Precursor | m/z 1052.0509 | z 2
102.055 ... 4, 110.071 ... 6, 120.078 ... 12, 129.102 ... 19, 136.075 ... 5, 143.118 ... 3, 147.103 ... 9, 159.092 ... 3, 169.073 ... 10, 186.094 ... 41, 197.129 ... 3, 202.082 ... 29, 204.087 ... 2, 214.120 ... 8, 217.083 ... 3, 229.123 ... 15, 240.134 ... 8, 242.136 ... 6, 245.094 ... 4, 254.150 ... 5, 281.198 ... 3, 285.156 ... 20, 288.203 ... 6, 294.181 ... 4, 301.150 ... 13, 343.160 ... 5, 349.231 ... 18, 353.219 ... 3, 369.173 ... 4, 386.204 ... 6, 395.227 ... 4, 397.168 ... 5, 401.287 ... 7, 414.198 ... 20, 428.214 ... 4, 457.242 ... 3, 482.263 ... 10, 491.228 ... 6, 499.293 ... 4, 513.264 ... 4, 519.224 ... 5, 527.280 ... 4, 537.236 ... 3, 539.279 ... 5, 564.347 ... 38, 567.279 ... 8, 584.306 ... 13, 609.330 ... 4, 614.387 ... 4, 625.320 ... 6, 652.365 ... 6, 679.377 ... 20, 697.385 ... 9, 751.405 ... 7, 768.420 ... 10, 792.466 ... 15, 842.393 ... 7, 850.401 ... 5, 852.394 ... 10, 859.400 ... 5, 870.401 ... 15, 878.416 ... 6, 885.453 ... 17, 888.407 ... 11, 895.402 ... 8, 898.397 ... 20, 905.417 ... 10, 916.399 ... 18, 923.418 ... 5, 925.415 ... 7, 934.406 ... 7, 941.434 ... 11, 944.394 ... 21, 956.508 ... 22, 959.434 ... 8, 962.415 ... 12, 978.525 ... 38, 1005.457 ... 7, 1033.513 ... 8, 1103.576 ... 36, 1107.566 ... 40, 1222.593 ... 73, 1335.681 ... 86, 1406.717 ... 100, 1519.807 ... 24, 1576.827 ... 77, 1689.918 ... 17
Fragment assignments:
- y2 +IR, 288.20
- y3 +L, 401.29
- y4 +Y, 564.35
- y5 +D, 679.38
- y6 +I, 792.47
- y8 +GE, 978.53
- y9 +Q[Deamidated], 1107.57
- y10 +D, 1222.59
- y11 +L, 1335.68
- y12 +A, 1406.72
- y13 +L, 1519.81
- y14 +G, 1576.83
- y15 +L, 1689.92
- b3 +ANV, 285.16
- b4 +E, 414.20
- b5 +L, 527.28
- b6 +G, 584.31
- b7 +L, 697.39
- b8 +A, 768.42
- b4-NH3, 397.17
- b6-NH3, 567.28
- b8-NH3, 751.41
- a4, 386.20
- NV internal, 214.12
- NVE internal, 343.16
- imm. E, 102.06
- imm. Y, 136.08
Candidates:
1. ANVELGLALDQ[Deamidated]GEIDYLIR (near certain)
Modified residues: deamidation on Q11
Formula: C93H151N23O32
Matched intensity: 54%
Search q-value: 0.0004
Observed mass: 2102.087 Da
Residues whose order the peaks leave open: A1-V3, G12-E13, I18-R19

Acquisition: Protease: trypsin.